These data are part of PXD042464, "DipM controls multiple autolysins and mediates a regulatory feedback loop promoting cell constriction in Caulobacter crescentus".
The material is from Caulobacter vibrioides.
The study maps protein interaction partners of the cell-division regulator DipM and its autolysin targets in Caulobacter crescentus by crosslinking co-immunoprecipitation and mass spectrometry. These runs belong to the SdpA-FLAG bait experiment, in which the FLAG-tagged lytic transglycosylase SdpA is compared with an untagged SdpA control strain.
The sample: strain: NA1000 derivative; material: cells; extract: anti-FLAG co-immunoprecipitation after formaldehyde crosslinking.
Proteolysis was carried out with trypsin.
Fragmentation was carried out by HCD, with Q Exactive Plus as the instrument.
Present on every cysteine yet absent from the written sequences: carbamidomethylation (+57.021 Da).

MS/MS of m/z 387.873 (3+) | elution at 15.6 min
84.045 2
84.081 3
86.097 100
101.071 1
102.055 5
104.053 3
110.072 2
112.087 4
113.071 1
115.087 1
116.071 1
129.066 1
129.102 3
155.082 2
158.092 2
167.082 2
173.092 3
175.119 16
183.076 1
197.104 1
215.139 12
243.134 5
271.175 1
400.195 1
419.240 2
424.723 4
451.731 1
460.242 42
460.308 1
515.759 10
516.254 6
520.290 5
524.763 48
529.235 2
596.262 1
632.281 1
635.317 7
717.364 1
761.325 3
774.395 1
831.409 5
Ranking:
* IEAGRDTMIR (confidence 99%)
PTMs: none | Formula: C47H84N16O16S | Explained intensity: 90% | Cleavages seen: 7 of 9 | Protein: RNA polymerase sigma factor RpoD (rpoD, P52324) | Residues: 140-149 | Protein's organism: Caulobacter vibrioides | Residues whose order the peaks leave open: G4-R5, M8-I9
Identified fragments: 175.119 = y1, 419.240 = y3, 520.290 = y4, 635.317 = y5, 424.723 = y7++, 460.242 = y8++, 524.763 = y9++, 243.134 = b2, 158.092 = y1-NH3, 271.175 = y2-NH3, 774.395 = y6-NH3, 831.409 = y7-NH3, 451.731 = y8-NH3++, 515.759 = y9-H2O++, 516.254 = y9-NH3++, 215.139 = a2, 101.071 = AG-CO internal, 129.066 = AG internal, 400.195 = AGRD internal, 84.045 = immonium E-H2O, 86.097 = immonium L/I, 102.055 = immonium E, 104.053 = immonium M, 112.087 = immonium R-NH3